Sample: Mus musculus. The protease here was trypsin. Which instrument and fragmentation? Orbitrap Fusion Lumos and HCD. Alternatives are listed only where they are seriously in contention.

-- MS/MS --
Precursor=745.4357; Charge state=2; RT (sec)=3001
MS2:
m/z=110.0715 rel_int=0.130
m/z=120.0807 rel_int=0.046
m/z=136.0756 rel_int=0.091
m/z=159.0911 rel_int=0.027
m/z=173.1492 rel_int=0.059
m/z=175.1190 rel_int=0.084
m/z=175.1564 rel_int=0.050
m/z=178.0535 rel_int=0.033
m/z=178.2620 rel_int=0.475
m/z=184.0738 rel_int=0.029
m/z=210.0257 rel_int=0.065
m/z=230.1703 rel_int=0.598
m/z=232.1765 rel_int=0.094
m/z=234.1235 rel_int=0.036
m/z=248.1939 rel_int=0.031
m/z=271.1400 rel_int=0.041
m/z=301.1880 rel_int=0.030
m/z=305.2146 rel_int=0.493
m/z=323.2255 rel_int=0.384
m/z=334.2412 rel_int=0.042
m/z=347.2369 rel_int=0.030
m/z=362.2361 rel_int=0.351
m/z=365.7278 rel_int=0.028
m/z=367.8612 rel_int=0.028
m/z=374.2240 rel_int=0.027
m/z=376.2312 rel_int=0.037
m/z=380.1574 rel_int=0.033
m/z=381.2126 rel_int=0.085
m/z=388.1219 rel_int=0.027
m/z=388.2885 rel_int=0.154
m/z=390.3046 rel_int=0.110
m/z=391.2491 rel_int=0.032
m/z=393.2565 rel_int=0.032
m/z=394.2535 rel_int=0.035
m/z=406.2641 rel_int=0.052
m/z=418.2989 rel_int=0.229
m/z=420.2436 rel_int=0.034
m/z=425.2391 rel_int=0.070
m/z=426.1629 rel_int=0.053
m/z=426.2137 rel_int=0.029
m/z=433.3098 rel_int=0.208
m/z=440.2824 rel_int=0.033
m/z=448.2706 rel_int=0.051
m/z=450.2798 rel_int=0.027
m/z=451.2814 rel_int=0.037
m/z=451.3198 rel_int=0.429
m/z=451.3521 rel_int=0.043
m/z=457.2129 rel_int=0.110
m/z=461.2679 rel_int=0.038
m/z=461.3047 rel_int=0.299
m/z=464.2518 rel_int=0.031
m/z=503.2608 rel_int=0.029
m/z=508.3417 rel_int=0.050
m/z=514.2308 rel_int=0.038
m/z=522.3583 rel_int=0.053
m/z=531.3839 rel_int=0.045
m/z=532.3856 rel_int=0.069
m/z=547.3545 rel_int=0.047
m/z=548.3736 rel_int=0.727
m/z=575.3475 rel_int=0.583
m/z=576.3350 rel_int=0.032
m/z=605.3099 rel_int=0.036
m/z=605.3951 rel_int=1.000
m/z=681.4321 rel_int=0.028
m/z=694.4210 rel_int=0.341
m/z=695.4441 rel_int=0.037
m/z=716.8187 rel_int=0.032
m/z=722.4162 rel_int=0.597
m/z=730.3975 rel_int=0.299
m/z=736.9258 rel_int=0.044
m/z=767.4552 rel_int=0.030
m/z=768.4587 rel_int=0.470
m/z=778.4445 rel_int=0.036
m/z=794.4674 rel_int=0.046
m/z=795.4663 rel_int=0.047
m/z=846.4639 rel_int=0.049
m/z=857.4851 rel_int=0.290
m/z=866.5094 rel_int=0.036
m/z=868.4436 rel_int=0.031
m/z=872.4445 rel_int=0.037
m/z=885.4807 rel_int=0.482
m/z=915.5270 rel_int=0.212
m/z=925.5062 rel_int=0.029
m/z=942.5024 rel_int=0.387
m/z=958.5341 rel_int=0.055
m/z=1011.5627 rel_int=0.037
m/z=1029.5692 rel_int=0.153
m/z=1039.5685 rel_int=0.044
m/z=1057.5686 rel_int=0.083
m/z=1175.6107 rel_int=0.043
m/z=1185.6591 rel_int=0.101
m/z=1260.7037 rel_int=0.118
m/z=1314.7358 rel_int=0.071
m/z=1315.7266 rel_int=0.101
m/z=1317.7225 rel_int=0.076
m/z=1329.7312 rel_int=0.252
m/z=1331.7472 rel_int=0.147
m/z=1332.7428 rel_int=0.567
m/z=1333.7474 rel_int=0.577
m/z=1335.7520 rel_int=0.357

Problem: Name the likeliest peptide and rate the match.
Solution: [+304.2071]-GVNFYGPK[+304.2071]
Conf.: 99%

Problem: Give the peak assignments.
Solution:
451.3198	y1
548.3736	y2
605.3951	y3
768.4587	y4
915.5270	y5
1029.5692	y6
362.2361	b1
461.3047	b2
575.3475	b3
722.4162	b4
885.4807	b5
942.5024	b6
334.2412	a1
433.3098	a2
547.3545	a3
694.4210	a4
857.4851	a5
736.9258	precursor-NH3++
120.0807	imm(F)
136.0756	imm(Y)
305.2146	cleaved tag